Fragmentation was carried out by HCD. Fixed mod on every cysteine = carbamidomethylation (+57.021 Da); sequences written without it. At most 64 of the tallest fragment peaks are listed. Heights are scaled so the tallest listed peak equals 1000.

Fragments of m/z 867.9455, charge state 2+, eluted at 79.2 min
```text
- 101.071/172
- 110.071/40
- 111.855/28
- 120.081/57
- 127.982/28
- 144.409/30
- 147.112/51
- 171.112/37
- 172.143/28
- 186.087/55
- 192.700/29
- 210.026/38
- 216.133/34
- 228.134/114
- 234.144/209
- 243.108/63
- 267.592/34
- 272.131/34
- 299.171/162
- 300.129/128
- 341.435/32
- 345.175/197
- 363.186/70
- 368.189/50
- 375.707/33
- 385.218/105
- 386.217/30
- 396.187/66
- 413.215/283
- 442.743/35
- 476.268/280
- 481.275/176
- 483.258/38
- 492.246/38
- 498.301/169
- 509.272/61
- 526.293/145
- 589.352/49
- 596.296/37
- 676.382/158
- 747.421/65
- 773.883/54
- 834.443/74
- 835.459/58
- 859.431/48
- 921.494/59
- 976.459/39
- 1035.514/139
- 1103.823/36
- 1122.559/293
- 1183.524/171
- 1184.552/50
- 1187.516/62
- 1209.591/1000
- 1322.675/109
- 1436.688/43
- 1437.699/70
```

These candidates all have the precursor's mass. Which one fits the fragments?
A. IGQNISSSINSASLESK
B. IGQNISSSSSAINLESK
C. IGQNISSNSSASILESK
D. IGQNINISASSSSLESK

Answer: C
Count the b and y ions that match: 12 for A, 12 for B, 17 for C and 10 for D.

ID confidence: 99%
Assignments: [(101.071, "imm. Q"), (147.112, "y1"), (171.112, "b2"), (186.087, "internal-GQ"), (216.133, "y2-H2O"), (228.134, "internal-NI"), (234.144, "y2"), (243.108, "internal-QN"), (299.171, "b3"), (300.129, "internal-GQN"), (345.175, "y3-H2O"), (363.186, "y3"), (385.218, "a4"), (396.187, "b4-NH3"), (413.215, "b4"), (476.268, "y4"), (498.301, "a5"), (509.272, "b5-NH3"), (526.293, "b5"), (589.352, "y5"), (596.296, "b6-NH3"), (676.382, "y6"), (747.421, "y7"), (773.883, "y15-H2O^2"), (834.443, "y8"), (859.431, "parent-NH3^2"), (921.494, "y9"), (1035.514, "y10"), (1122.559, "y11"), (1209.591, "y12"), (1322.675, "y13")]